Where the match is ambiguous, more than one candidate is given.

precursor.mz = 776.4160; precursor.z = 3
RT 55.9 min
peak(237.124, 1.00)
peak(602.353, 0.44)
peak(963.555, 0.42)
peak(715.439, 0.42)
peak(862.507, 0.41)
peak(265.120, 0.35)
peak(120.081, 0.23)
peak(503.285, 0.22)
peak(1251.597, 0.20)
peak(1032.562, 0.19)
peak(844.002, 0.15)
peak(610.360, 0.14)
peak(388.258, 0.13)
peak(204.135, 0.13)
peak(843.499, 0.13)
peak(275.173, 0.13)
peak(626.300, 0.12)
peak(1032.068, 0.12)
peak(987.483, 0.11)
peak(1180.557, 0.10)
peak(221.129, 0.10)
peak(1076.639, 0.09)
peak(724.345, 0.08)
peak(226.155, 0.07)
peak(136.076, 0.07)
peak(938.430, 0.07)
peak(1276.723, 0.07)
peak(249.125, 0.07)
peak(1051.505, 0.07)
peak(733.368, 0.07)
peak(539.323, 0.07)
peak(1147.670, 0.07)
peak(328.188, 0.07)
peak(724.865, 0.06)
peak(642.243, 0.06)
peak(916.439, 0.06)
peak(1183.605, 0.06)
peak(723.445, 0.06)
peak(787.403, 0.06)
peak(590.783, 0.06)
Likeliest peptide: TYFDDPKAIEALTFLVDLAGK [99%]
Modifications: none; Formula: C109H167N23O33; Error: +7.1 ppm; Protein match: ABC transporter, periplasmic substrate-binding protein (DVU_3162, Q725I7); Position in protein: 228-248; Residues whose order the peaks leave open: T1-Y2, F3-D5, P6-A8, G20-K21
Interpreted peaks:
204.135 → y2
275.173 → y3
388.258 → y4
503.285 → y5
602.353 → y6
715.439 → y7
862.507 → y8
963.555 → y9
1076.639 → y10
1147.670 → y11
1276.723 → y12
843.499 → y16²⁺
1032.068 → y19²⁺
265.120 → b2
642.243 → b5
938.430 → b8
1051.505 → b9
1180.557 → b10
590.783 → b10²⁺
1251.597 → b11
626.300 → b11²⁺
733.368 → b13²⁺
237.124 → a2
221.129 → int. TF-CO
226.155 → int. PK
249.125 → int. TF
328.188 → int. LVD
539.323 → int. PKAIE
610.360 → int. PKAIEA
120.081 → immonium F
136.076 → immonium Y
844.002 → y16²⁺ 13C
1032.562 → y19²⁺ 13C

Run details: The study's record names Nitratidesulfovibrio vulgaris str. Hildenborough and Methanococcus maripaludis S2. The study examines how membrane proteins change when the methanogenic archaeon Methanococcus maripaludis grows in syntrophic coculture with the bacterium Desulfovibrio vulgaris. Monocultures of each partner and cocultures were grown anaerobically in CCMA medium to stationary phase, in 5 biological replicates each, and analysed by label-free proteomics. Recorded for this sample: material: whole cells; medium: CCMA medium, anaerobic, 37 °C; time: stationary phase. Cleavage enzyme: trypsin. Acquisition details: instrument Orbitrap Exploris 480, fragmentation HCD.